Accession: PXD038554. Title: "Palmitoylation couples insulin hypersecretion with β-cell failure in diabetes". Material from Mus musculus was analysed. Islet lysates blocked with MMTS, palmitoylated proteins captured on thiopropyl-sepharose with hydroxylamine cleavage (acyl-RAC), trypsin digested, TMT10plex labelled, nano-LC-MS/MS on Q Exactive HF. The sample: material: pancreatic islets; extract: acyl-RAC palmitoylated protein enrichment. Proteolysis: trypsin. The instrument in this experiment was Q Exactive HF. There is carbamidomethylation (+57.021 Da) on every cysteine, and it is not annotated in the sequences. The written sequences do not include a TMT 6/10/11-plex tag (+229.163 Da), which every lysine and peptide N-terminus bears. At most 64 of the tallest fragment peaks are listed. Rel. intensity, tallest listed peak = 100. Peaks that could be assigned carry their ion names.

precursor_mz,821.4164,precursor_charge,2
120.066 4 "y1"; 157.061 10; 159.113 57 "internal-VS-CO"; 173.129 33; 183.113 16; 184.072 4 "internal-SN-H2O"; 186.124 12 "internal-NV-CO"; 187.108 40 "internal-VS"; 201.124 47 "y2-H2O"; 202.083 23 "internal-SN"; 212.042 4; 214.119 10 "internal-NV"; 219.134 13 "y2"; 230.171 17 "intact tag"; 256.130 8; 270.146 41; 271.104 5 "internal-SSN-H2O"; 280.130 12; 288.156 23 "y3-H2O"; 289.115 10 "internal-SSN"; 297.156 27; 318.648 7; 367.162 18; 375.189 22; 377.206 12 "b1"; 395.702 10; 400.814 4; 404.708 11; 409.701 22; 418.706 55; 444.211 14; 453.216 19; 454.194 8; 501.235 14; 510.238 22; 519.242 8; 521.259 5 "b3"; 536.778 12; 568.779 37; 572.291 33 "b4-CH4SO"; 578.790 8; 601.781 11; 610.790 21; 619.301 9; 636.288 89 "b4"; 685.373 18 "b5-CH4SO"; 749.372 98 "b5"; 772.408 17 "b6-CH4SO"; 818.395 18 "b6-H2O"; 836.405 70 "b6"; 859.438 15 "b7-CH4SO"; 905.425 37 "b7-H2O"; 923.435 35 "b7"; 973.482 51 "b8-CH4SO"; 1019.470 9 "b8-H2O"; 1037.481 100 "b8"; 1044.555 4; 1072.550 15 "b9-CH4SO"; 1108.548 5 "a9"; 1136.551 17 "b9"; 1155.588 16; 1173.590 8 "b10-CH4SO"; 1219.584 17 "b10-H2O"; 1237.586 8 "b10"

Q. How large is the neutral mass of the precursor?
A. From (m/z − 1.00728) × 2 we get 1640.818 Da.

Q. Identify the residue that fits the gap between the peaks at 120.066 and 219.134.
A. A difference of 99.068 is observed; it matches valine (V), residue mass 99.068.

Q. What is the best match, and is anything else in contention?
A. M[+15.9949]SGDLSSNVTVSVT
Reliability: 0.99